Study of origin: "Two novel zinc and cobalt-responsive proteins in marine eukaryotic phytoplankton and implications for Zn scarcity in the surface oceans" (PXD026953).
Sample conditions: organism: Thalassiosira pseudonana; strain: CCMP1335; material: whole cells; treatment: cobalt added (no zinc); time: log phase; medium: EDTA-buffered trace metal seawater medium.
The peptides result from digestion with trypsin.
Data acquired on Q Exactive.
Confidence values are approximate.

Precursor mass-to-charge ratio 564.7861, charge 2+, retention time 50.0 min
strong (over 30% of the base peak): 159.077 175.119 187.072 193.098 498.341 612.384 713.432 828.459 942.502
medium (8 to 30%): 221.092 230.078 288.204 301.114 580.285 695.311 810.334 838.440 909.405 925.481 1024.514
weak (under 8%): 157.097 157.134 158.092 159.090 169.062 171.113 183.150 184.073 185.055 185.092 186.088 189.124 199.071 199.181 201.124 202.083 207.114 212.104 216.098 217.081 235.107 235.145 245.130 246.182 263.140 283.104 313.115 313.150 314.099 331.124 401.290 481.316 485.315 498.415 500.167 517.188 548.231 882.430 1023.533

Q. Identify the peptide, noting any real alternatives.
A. DANDTNPLIR
Estimated confidence: almost certain, 99%

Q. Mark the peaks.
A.
158.092: y1-NH3
159.077: a2
169.062: b2-H2O
175.119: y1
186.088: AN internal
187.072: b2
199.071: DT-H2O internal
202.083: ND-CO internal
212.104: NP internal
216.098: TN internal
217.081: DT internal
230.078: ND internal
283.104: b3-H2O
288.204: y2
301.114: b3
313.115: NDT-H2O internal
313.150: TNP internal
331.124: NDT internal
401.290: y3
481.316: y4-NH3
498.341: y4
500.167: b5-NH3
517.188: b5
612.384: y5
713.432: y6
828.459: y7
925.481: y8-NH3
942.502: y8